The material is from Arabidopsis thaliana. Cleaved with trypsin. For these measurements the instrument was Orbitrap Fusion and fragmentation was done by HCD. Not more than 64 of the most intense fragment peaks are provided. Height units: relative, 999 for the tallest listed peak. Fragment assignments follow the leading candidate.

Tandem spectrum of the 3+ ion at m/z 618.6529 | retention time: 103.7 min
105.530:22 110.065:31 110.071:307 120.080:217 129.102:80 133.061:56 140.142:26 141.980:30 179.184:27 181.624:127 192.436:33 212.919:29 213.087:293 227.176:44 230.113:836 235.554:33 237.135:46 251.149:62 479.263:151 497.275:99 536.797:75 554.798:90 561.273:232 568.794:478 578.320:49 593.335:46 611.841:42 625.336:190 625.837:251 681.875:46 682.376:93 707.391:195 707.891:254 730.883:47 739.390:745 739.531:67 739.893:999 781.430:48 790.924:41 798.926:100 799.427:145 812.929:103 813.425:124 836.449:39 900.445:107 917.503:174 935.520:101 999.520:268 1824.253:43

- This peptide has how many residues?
  It has 16 residues.

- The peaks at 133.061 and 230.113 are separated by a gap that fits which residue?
  Spacing 97.052 -> proline (P), residue mass 97.053.

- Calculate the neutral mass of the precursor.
  1852.937 Da, calculated as (m/z − 1.00728) × 3.

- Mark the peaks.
  y(1) 133.061
y(2) 230.113
b(5) 561.273
b(8) 900.445
b(9) 999.520
b(10)^2 568.794
b(11)^2 625.336
b(12)^2 681.875
b(13)^2 739.390
b(14)^2 812.929
y(2)-17 213.087
b(5)-64 497.275
b(8)-64 836.449
b(9)-64 935.520
b(13)-17^2 730.883
int. LL 227.176
int. VH 237.135
int. HL 251.149
int. LEVH 479.263
immonium H 110.071
immonium F 120.080
b(11)^2 M+1 625.837
b(13)^2 M+1 739.893
b(14)^2 M+1 813.425

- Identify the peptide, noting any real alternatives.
  KGM(+15.99)LDPLEVHLLDFPN
Certainty: 99%
Other contenders: n/a

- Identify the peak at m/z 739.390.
  For m/z 739.390, the assignment is b(13)^2: the first 13 residues (KGMLDPLEVHLLD), charge 2+.